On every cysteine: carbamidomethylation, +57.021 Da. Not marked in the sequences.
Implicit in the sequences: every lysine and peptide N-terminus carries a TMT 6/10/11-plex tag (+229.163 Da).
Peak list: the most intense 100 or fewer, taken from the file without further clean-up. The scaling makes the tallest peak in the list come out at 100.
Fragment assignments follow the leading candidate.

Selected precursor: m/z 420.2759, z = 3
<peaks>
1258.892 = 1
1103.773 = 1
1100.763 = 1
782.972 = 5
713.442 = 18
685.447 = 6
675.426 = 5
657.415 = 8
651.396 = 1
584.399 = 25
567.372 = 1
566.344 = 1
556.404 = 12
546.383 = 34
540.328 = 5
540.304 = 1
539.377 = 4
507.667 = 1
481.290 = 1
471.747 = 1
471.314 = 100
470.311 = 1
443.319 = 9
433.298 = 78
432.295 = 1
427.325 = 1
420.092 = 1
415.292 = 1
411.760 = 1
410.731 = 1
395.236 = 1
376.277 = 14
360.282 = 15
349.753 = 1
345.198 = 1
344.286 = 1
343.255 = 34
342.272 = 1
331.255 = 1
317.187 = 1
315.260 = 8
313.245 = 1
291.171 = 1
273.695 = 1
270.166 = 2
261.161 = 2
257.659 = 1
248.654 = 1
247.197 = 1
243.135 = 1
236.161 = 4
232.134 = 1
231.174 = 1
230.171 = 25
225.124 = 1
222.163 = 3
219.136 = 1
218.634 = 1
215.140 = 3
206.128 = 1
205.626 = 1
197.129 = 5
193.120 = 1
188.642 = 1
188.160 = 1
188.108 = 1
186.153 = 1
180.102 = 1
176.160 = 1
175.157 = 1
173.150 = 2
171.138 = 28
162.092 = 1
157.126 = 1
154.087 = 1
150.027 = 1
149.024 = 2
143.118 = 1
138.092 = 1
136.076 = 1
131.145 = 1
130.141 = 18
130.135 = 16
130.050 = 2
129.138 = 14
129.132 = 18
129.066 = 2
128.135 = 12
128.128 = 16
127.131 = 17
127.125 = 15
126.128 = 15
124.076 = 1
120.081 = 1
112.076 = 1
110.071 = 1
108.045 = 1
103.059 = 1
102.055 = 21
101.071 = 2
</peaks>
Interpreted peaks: 101.071 imm Q; 102.055 imm E; 103.059 imm E iso1; 126.128 reporter; 127.125 reporter; 127.131 reporter; 128.128 reporter; 128.135 reporter; 129.132 reporter; 129.138 reporter; 130.135 reporter; 130.141 reporter; 131.145 reporter; 188.642 y1²⁺; 215.140 int IE-CO; 225.124 int IE-H2O; 230.171 whole tag; 231.174 whole tag iso1; 243.135 int IE; 273.695 y3²⁺; 315.260 a1; 343.255 b1; 376.277 y1; 433.298 y2; 443.319 a2; 471.314 b2; 546.383 y3; 556.404 a3; 567.372 b3-NH3; 584.399 b3; 657.415 y4-H2O; 675.426 y4; 685.447 a4; 713.442 b4
Likeliest peptide: LQIEIGK [likely]; LQIELGK [unlikely]

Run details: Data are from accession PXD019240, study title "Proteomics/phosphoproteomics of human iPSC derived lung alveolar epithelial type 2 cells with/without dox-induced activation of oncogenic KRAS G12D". The sample material stems from Homo sapiens. The sample: strain: iPSC line with NKX2-1 GFP and SFTPC tdTomato reporters; material: iPSC-derived alveolar epithelial type 2 cells; genotype: doxycycline-inducible KRAS G12D in AAVS1; extract: whole proteome; tmt mix: doxycycline vs vehicle. The digesting enzyme was trypsin. Instrument of acquisition: Q Exactive HF-X. Peaks come from MaxQuant's processed lists, in which most multiply charged fragments are given as 1+.